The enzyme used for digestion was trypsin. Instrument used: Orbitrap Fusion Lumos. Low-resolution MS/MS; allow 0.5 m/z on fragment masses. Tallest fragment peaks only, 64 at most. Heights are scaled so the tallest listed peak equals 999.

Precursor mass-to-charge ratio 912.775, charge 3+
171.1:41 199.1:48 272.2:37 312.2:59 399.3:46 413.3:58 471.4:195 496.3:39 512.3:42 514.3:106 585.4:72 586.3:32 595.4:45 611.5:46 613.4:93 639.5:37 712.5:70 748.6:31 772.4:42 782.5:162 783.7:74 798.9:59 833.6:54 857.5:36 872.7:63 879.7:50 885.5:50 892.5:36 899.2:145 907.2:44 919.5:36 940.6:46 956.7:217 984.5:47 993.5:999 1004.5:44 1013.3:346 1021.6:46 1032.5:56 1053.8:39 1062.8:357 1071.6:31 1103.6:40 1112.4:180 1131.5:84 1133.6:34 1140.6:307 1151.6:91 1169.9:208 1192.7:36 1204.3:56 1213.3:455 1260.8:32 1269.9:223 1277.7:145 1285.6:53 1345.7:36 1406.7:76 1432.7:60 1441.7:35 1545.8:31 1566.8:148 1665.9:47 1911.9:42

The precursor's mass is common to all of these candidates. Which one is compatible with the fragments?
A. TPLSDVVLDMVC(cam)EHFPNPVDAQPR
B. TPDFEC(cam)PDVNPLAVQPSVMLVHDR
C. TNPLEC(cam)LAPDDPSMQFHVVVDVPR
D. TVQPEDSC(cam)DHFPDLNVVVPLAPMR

Choose A, TPLSDVVLDMVC(cam)EHFPNPVDAQPR. Tally of matched b and y ions: 32 for A, 6 for B, 6 for C and 5 for D.

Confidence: 99%
Explained peaks: 171.1 [a2] | 199.1 [b2] | 272.2 [y2] | 312.2 [b3] | 399.3 [b4] | 471.4 [y4] | 496.3 [b5-H2O] | 514.3 [b5] | 585.4 [a6] | 595.4 [b6-H2O] | 613.4 [b6] | 639.5 [y11(2+)] | 712.5 [b7] | 782.5 [y7] | 783.7 [y7+i] | 798.9 [b14(2+)] | 833.6 [y14(2+)] | 872.7 [b15(2+)] | 899.2 [y15(2+)] | 940.6 [b9] | 956.7 [y16(2+)] | 993.5 [y9] | 1013.3 [y17(2+)] | 1062.8 [y18(2+)] | 1071.6 [b10] | 1112.4 [y19(2+)] | 1133.6 [b20(2+)] | 1140.6 [y10] | 1169.9 [y20(2+)] | 1204.3 [y21-H2O(2+)] | 1213.3 [y21(2+)] | 1269.9 [y22(2+)] | 1277.7 [y11] | 1406.7 [y12] | 1441.7 [b13-H2O] | 1566.8 [y13] | 1665.9 [y14] | 1911.9 [y16]